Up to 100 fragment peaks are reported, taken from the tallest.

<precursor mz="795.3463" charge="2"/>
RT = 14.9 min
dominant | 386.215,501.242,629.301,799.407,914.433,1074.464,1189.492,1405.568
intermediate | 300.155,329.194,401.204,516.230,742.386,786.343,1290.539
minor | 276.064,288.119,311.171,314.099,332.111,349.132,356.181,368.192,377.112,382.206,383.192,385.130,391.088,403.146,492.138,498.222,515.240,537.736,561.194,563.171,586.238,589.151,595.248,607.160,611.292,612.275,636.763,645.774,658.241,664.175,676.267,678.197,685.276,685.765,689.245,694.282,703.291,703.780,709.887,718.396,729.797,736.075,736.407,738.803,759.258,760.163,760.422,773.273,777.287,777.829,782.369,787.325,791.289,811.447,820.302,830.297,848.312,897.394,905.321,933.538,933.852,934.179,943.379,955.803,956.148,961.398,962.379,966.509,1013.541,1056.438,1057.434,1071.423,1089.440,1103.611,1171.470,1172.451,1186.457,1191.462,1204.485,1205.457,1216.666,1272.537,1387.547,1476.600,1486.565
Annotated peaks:
276.064 internal DC[+57.0215]
288.119 internal ADT
300.155 b3
314.099 internal DTD-H2O
329.194 y3
332.111 internal DTD
377.112 internal TDC[+57.0215]
383.192 b4-H2O
386.215 y4
401.204 b4
403.146 internal ADTD
492.138 internal DTDC[+57.0215]
498.222 b5-H2O
501.242 y5
516.230 b5
537.736 y10++
586.238 y11-H2O++
595.248 y11++
611.292 y6-H2O
612.275 y6-NH3
629.301 y6
636.763 y12-H2O++
645.774 y12++
676.267 b6
694.282 y13-H2O++
703.291 y13++
729.797 y14-H2O++
738.803 y14++
742.386 y7
773.273 b7-H2O
786.343 precursor-H2O++
791.289 b7
799.407 y8
830.297 b8-H2O
848.312 b8
914.433 y9
943.379 b9-H2O
961.398 b9
1057.434 y10-NH3
1074.464 y10
1189.492 y11
1204.485 b11
1272.537 y12-H2O
1290.539 y12
1387.547 y13-H2O
1405.568 y13
1476.600 y14
Ranking:
  LADTDC[+57.0215]DGLQDGPGR | near certain, 99%
PTMs: carbamidomethylation on C6
Molecular formula: C62H100N20O27S
Monoisotopic mass: 1588.6787 Da
Error: -0.4 ppm
Explained intensity: 81%
Bonds covered: 12 of 14
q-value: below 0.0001
Protein: Lipoprotein (MXAN_0962, Q1DDQ0)
Location: 320-334
Protein's organism: Myxococcus xanthus
Precursor neutral mass: 1588.678 Da
Order taken from the database: P13-R15

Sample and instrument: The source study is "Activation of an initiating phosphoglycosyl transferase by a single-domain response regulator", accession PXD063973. The specimen is from Myxococcus xanthus DK 1622. The peptides result from digestion with trypsin. For these measurements the instrument was Orbitrap Exploris 480 and fragmentation was done by HCD.